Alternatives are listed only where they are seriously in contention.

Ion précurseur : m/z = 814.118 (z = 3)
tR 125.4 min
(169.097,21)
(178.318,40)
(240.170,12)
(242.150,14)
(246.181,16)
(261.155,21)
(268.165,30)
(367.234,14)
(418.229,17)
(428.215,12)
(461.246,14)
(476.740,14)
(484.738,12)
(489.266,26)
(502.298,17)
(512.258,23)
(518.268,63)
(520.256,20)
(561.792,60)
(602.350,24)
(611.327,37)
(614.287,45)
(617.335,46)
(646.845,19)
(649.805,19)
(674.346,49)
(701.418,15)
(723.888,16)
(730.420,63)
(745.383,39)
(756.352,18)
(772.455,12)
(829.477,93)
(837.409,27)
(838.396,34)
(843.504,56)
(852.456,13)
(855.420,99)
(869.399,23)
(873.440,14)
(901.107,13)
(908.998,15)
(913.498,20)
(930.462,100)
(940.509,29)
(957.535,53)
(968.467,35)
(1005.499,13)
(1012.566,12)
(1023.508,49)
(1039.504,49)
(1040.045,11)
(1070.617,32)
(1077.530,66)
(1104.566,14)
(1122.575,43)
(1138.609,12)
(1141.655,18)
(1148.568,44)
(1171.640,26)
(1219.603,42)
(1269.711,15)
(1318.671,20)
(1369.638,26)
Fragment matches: 461.25 is y4 | 518.27 is y5 | 617.34 is y6 | 730.42 is y7 | 843.50 is y8 | 913.50 is b9 | 1012.57 is b10 | 1138.61 is b12-H2O | 1171.64 is y11 | 1269.71 is b13
Suggested sequence: IALKDSGIDVGSINDVILVGGQTR
P(correct): 90%
Alternatives: none
Molecular formula: C105H182N30O36
Explained intensity: 17%
Bonds covered: 8 of 23
Measured neutral mass: 2439.332 Da
Order not shown by the fragments: I1-D9, G11-I13, N14-V16, G21-R24

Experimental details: Conditions of this sample: organism: Homo sapiens; method: Orbitrap Fusion Lumos, trypsin digest, EThcD. Proteins were subjected to digestion with trypsin. The fragmentation method was HCD.